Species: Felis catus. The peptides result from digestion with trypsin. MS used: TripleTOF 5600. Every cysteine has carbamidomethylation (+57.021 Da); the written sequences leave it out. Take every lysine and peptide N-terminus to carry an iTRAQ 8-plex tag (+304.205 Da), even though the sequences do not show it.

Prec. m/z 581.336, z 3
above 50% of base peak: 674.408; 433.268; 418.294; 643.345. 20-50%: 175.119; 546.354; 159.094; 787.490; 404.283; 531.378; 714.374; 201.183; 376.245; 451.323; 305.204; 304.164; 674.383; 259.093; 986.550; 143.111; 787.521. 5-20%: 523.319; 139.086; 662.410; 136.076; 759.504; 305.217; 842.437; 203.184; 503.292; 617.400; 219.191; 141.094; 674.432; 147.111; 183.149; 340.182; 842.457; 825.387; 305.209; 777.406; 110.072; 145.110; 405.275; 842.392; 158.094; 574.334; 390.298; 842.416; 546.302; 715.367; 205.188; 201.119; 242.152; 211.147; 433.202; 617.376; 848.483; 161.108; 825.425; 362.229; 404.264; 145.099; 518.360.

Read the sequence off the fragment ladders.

The precursor sits at m/z 581.336 with charge 3+, so the neutral mass is 1740.986 Da.

y series, read from the C-terminus, beginning at water plus a proton (19.018):
y1 175.119: +156.101 = R
y2 304.164: +129.045 = E
y3 433.202: +129.038 = E
y5 643.345: +210.143 = maybe L/I + P; order not shown
y6 714.374: +71.029 = A
y7 842.437: +128.063 = Q
What remains between the final y ion and the whole peptide (MH+)? 899.56 = maybe K(+304.21) + Y, after taking off the terminal +304.21; order not shown

Starting from a proton (1.007), the b series reads from the N-terminus:
b1 433.268: +432.261 = Q with the terminal +304.21
b2 546.354: +113.086 = L/I
b3 617.400: +71.046 = A
b4 674.408: +57.008 = G
b5 787.490: +113.082 = L/I

The complement of y 842.437 lies 113.07 from b 787.490: L/I

What the steps support is QLAGLLQA(210.143 Da)EER; they leave the rest open. L stands for leucine or isoleucine, which have the same mass.

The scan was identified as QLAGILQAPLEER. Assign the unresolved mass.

PL weighs 210.137, for the gap of 210.143.
Peptide mass: 1741.004 Da (calculated).

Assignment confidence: confident
Matched peaks: 158.094 is y(1)-NH3, 175.119 is y(1), 304.164 is y(2), 305.209 is intact tag, 405.275 is a(1), 433.202 is y(3), 433.268 is b(1), 518.360 is a(2), 546.354 is b(2), 617.400 is b(3), 643.345 is y(5), 674.408 is b(4), 714.374 is y(6), 759.504 is a(5), 787.490 is b(5), 825.425 is y(7)-NH3, 842.437 is y(7)